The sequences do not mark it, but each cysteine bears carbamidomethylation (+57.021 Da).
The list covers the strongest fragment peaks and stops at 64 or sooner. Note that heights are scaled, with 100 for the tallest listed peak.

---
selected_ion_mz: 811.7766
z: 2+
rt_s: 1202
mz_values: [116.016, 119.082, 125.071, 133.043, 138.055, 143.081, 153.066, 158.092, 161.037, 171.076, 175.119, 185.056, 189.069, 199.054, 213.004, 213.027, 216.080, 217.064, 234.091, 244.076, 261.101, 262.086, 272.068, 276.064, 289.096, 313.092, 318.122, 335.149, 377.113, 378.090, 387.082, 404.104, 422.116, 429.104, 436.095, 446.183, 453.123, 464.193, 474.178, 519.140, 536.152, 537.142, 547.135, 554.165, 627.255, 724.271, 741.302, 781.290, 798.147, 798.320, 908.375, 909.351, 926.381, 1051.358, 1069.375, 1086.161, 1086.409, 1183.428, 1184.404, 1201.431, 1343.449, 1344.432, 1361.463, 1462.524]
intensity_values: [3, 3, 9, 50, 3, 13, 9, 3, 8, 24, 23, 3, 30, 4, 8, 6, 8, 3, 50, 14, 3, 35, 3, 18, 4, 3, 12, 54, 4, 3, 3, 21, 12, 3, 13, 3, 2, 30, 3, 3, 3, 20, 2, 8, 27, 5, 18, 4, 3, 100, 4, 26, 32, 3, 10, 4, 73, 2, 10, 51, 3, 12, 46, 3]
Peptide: CTCDCQGNYECR
Confidence in the match: very strong
Also possible: n/a
Modified residues: only the fixed ones
Theoretical neutral mass: 1621.5378 Da
Matched intensity: 82%
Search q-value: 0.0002
Protein match: Uncharacterized protein (DPMN_031324, A0A9D4RH80)
Residues: 1819-1830
Protein's organism: Dreissena polymorpha
Assignments:
798.320	y6
1086.409	y8
335.149	y2
1201.431	y9
234.091	a2
133.043	a1
1361.463	y10
262.086	b2
926.381	y7
464.193	y3
627.255	y4
909.351	y7-NH3
175.119	y1
404.104	b3-H2O
537.142	b4
276.064	internal CD
741.302	y5
244.076	b2-H2O
436.095	internal CDC
1344.432	y10-NH3
318.122	y2-NH3
422.116	b3
1069.375	y8-NH3
1184.404	y9-NH3
724.271	y5-NH3
289.096	internal CQ
377.113	internal TCD
781.290	y6-NH3
908.375	y7-H2O
1462.524	y11
1343.449	y10-H2O
158.092	y1-NH3
446.183	y3-H2O
261.101	internal CQ-CO
1183.428	y9-H2O

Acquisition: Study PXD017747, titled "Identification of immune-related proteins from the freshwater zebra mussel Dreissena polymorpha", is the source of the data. Species of origin: Dreissena polymorpha. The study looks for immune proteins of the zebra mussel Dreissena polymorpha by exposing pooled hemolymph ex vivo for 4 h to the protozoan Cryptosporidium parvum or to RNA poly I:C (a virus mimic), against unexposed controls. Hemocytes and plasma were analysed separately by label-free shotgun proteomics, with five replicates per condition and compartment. Digestion: trypsin. Instrument | Q Exactive HF.